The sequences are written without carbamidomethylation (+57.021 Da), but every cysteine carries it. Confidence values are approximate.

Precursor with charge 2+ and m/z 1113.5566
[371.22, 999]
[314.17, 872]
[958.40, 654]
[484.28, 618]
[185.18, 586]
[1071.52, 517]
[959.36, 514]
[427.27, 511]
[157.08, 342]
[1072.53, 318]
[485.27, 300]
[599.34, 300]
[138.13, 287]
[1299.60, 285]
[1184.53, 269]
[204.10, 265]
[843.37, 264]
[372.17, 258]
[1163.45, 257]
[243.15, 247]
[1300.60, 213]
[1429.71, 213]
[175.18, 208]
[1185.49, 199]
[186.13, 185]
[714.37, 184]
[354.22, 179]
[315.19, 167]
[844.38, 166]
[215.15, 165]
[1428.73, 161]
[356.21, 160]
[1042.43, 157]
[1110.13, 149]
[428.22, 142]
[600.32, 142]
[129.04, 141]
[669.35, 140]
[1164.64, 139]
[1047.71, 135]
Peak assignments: 175.18 [y1] | 371.22 [y3] | 484.28 [y4] | 599.34 [y5] | 714.37 [y6] | 843.37 [y7] | 958.40 [y8] | 1071.52 [y9] | 1184.53 [y10] | 1299.60 [y11] | 1428.73 [y12] | 185.18 [b2] | 314.17 [b3] | 427.27 [b4] | 669.35 [b6] | 1042.43 [b9] | 354.22 [y3-NH3] | 157.08 [a2] | 372.17 [y3 13C] | 428.22 [b4 13C] | 600.32 [y5 13C] | 844.38 [y7 13C] | 959.36 [y8 13C] | 1072.53 [y9 13C] | 1185.49 [y10 13C] | 1300.60 [y11 13C]
Assignment: ALEILQ(deam)EEDLIDEDDIPVR, probability 90%
Mods: deamidation on Q6
Formula: C96H156N22O38
Calculated mass: 2225.0951 Da
Mass error: +1.6 ppm
Intensity explained: 77%
Bond coverage: 15 of 18
Observed mass: 2225.099 Da

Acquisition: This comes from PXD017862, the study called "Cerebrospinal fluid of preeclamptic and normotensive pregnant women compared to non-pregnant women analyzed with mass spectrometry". Taxonomy: Homo sapiens. Conditions of this sample: material: cerebrospinal fluid; clinical group: non-pregnant. The digestion used trypsin. Acquisition details: instrument Orbitrap Fusion Lumos, fragmentation HCD. Fragment tolerance: 0.5 m/z.